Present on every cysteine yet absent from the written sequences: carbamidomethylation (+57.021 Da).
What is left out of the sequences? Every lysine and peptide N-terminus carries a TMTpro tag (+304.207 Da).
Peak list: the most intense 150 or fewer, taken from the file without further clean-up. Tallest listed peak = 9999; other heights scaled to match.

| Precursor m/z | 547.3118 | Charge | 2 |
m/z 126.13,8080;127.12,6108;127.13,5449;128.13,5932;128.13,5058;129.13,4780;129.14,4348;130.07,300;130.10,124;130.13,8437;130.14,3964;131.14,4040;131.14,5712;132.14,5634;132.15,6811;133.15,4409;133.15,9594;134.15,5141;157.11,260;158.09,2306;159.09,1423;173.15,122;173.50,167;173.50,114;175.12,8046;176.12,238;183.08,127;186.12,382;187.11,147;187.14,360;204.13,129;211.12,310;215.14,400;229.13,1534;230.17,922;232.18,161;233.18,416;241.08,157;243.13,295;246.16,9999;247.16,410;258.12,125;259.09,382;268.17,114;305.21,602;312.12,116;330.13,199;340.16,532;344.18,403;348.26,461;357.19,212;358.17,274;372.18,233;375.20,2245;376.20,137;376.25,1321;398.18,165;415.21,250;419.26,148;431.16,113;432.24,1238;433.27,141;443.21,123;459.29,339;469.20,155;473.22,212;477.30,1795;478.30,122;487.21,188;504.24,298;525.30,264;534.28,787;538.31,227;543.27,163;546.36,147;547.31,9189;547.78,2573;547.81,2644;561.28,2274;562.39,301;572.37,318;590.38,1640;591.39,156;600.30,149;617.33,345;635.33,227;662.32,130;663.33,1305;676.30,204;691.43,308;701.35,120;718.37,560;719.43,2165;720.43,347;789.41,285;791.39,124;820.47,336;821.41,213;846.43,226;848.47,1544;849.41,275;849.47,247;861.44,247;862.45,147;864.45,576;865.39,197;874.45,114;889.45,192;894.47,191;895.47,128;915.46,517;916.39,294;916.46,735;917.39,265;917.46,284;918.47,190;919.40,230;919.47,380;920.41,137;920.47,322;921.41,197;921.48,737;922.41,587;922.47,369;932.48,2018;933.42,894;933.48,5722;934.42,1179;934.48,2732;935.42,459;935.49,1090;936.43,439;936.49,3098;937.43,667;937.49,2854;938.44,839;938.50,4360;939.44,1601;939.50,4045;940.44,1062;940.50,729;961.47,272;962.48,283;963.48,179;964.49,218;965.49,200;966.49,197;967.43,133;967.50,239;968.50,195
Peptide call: ATLEEAR
Estimated confidence: very strong
Not ruled out: -
PTMs: only the fixed ones | Chemical formula: C40[13C]7H81N11[15N]2O16 | Calculated monoisotopic mass: 1092.6100 Da | Precursor error: -0.9 ppm | Matched intensity: 71% | Bond coverage: 6 of 6 | From protein: Aminopeptidase (Npepps, F1M9V7) | Protein positions: 721-727 | Organism: Rattus norvegicus | Order taken from the database: none
Fragment assignments: 126.13 = reporter, 127.12 = reporter, 127.13 = reporter, 128.13 = reporter, 128.13 = reporter, 129.13 = reporter, 129.14 = reporter, 130.13 = reporter, 130.14 = reporter, 131.14 = reporter, 131.14 = reporter, 132.14 = reporter, 132.15 = reporter, 133.15 = reporter, 133.15 = reporter, 134.15 = reporter, 157.11 = y1-H2O, 158.09 = y1-NH3, 175.12 = y1, 176.12 = y1 iso1, 187.14 = int TL-CO, 215.14 = int TL, 229.13 = y2-NH3, 241.08 = int EE-H2O, 243.13 = int LE, 246.16 = y2, 247.16 = y2 iso1, 259.09 = int EE, 305.21 = intact tag, 312.12 = int EEA-H2O, 330.13 = int EEA, 344.18 = int TLE, 348.26 = a1, 357.19 = y3-H2O, 358.17 = y3-NH3, 372.18 = int LEE, 375.20 = y3, 376.20 = y3 iso1, 376.25 = b1, 443.21 = int LEEA, 459.29 = b2-H2O, 473.22 = int TLEE, 477.30 = b2, 478.30 = b2 iso1, 487.21 = y4-NH3, 504.24 = y4, 538.31 = p-H2O(2+), 547.31 = p(2+), 547.81 = p(2+) iso1, 562.39 = a3, 572.37 = b3-H2O, 590.38 = b3, 591.39 = b3 iso1, 600.30 = y5-NH3, 617.33 = y5, 691.43 = a4, 701.35 = y6-NH3, 718.37 = y6, 719.43 = b4, 720.43 = b4 iso1, 820.47 = a5, 848.47 = b5, 849.47 = b5 iso1

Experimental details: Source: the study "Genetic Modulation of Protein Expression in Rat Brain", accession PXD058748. The sample material stems from Rattus norvegicus. The sample: material: whole brain. Proteins were digested with trypsin. The spectra come from Orbitrap Fusion, and fragmentation was by HCD.